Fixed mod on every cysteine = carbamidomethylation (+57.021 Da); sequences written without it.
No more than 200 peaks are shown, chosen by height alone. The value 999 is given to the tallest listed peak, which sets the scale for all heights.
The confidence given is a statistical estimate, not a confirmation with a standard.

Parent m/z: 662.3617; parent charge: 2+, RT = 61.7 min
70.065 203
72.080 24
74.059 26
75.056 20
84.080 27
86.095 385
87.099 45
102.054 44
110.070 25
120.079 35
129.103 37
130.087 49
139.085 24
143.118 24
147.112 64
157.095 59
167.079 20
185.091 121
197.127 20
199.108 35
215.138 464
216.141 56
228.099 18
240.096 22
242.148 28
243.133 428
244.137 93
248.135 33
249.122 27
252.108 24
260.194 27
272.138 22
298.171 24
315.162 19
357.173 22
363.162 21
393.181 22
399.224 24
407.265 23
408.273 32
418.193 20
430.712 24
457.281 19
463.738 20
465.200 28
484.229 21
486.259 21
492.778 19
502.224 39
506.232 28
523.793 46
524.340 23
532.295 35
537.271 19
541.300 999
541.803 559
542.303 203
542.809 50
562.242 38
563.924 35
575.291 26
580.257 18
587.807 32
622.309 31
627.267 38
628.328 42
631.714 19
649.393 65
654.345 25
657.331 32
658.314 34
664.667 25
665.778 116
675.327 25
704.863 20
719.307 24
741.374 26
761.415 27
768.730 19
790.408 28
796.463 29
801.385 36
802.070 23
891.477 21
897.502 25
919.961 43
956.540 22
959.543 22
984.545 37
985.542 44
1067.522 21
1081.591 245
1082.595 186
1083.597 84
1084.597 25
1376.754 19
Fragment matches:
mz,ion
70.07,Imm-P
74.06,Imm-T
84.08,Imm-K-NH3
86.10,Imm-L/I
87.10,Imm-L/I isotope
102.05,Imm-E
120.08,Imm-F
129.10,y1-H2O
130.09,y1-NH3
147.11,y1
157.10,int(PS-CO)
185.09,int(PS)
215.14,a2
216.14,a2 isotope
243.13,b2
244.14,b2 isotope
249.12,int(TF)
260.19,y2
407.27,y3
465.20,int(STFE)
492.78,y8^2
532.30,y9-H2O^2
537.27,int(FELF)
541.30,y9^2
541.80,y9^2 isotope
542.30,y9^2 2nd isotope
542.81,y9^2 3rd isotope
649.39,y5
657.33,b6-H2O
675.33,b6
796.46,y6
897.50,y7
984.55,y8
985.54,y8 isotope
1081.59,y9
1082.60,y9 isotope
1083.60,y9 2nd isotope
1084.60,y9 3rd isotope
Interpretation: LEPSTFELFLK (0.99)
Modifications: none | Formula: C64H98N12O18 | Calculated monoisotopic mass: 1322.7122 Da | Mass error: -2.5 ppm | Taxon: Pseudomonas taiwanensis

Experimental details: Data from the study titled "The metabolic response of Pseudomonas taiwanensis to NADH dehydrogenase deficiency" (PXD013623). Organism(s): Pseudomonas taiwanensis. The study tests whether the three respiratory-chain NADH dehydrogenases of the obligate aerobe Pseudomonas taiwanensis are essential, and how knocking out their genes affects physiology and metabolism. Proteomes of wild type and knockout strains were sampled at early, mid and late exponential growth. Recorded for this sample: strain: VLB120; material: cells. The protease here was trypsin. Mass spectrometer used: 6550 iFunnel Q-TOF LC/MS.